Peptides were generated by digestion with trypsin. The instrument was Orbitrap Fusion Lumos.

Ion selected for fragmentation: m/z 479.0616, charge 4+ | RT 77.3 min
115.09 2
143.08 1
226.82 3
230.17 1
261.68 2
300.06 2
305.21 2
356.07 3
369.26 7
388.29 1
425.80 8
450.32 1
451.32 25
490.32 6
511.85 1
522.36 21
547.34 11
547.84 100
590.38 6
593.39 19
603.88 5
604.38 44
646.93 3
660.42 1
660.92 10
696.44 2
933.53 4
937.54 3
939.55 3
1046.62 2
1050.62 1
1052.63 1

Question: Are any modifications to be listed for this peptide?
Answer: Yes, it has a TMTpro tag on the N-terminus, a TMTpro tag on K1 and a TMTpro tag on K9.

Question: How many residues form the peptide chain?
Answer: It contains 9 residues.

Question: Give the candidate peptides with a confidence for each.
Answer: (tmtpro)-K(tmtpro)LEDLLAAK(tmtpro) (99%)

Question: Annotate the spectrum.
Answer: {"y1": 451.32, "y2": 522.36, "y2 2+": 261.68, "y3": 593.39, "b1 2+": 369.26, "b2 2+": 425.80, "b3 2+": 490.32, "b4 2+": 547.84, "b5 2+": 604.38, "b6 2+": 660.92, "b7 2+": 696.44, "int(AA-CO)": 115.09, "int(AA)": 143.08, "intact tag": 305.21}

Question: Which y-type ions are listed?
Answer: y1, y2 and y3.

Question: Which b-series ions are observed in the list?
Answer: b1, b2, b3, b4, b5, b6 and b7.

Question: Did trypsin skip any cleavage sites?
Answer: 1: after K1.

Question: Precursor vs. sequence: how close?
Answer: -0.3 ppm, based on a calculated m/z of 479.0617.